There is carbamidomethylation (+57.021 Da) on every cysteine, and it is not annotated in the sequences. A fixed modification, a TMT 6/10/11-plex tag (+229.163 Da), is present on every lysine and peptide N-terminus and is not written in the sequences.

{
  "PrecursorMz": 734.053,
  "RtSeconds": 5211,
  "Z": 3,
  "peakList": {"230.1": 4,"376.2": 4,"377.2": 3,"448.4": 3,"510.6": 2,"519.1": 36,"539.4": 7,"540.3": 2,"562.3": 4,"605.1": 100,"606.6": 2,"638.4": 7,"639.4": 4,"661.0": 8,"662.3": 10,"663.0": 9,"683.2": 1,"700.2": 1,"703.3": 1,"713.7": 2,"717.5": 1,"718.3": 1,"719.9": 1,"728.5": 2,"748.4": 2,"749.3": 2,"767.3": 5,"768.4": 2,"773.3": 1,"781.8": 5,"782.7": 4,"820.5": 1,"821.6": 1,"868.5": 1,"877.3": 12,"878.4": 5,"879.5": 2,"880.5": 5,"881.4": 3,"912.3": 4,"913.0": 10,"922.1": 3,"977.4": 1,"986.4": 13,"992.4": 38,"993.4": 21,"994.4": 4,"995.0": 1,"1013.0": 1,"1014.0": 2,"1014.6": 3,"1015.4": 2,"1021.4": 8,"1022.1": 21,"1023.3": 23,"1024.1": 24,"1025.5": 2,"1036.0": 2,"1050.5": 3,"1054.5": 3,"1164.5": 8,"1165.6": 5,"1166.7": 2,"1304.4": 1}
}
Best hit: FANWEDGDRIEVYK
Conf.: confident, 99%
Close rivals: none close
Modified residues: only the fixed ones
Molecular formula: C95[13C]8H152N22[15N]2O29
Matched intensity: 64%
Protein: Translation initiation factor IF-2, chloroplastic (infB, B1X3N8)
Stretches of unproven order: A2-N3, G7-D8
What each peak is:
m/z 376.2: y1+
m/z 539.4: y2+
m/z 638.4: y3+
m/z 767.3: y4+
m/z 880.5: y5+
m/z 519.1: y6++
m/z 605.1: y8++
m/z 662.3: y9++
m/z 377.2: b1+
m/z 562.3: b3+
m/z 748.4: b4+
m/z 877.3: b5+
m/z 992.4: b6+
m/z 1164.5: b8+
m/z 661.0: b9++
m/z 781.8: b11++
m/z 913.0: b13++
m/z 540.3: y2+ M+1
m/z 768.4: y4+ M+1
m/z 878.4: b5+ M+1
m/z 881.4: y5+ M+1
m/z 993.4: b6+ M+1
m/z 1165.6: b8+ M+1

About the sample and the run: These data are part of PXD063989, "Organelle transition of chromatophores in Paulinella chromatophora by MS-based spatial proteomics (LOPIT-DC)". The sample material stems from Paulinella chromatophora. Sample conditions: material: cells; channels: 10 differential centrifugation fractions plus whole cell lysate. Protease for the digest: trypsin. Instrument: Orbitrap Fusion Lumos (fragmentation by CID). MS2 resolution: low (0.5 m/z tolerance).